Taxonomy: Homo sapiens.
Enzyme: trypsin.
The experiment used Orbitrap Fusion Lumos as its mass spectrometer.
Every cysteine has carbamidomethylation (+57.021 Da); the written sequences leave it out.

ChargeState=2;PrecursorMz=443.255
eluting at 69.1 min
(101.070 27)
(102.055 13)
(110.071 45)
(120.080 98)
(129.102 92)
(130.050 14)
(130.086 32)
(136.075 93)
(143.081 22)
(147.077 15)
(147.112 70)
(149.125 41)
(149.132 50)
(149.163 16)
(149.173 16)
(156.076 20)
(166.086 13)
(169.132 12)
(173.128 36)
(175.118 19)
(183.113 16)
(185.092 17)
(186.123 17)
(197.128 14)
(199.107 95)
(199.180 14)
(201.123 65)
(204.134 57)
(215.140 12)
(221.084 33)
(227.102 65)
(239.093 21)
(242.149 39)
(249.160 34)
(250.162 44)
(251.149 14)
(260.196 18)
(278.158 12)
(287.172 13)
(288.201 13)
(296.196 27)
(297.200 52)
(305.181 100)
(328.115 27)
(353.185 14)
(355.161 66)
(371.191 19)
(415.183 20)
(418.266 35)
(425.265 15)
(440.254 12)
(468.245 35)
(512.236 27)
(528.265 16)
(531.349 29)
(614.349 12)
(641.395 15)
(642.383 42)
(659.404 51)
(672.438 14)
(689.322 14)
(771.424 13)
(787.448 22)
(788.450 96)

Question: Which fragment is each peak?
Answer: 147.112 = y1; 204.134 = y2; 305.181 = y3; 418.266 = y4; 531.349 = y5; 659.404 = y6; 788.450 = y7; 227.102 = b2; 355.161 = b3; 468.245 = b4; 129.102 = y1-H2O; 130.086 = y1-NH3; 186.123 = y2-H2O; 287.172 = y3-H2O; 201.123 = y4-NH3²⁺; 641.395 = y6-H2O; 642.383 = y6-NH3; 771.424 = y7-NH3; 199.107 = a2; 197.128 = internal-IT-H2O; 215.140 = internal-IT; 242.149 = internal-QL; 371.191 = internal-EQL; 101.070 = imm Q; 102.055 = imm E

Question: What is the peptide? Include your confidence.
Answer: PEQLITGK
Confidence in the match: 0.99

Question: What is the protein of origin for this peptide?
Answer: Tubulin alpha-1A chain (TUBA1A, Q71U36), residues 89 to 96 (shared; other genes: 7).

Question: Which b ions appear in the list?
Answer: b2, b3 and b4.

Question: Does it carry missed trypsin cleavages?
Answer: No site was missed.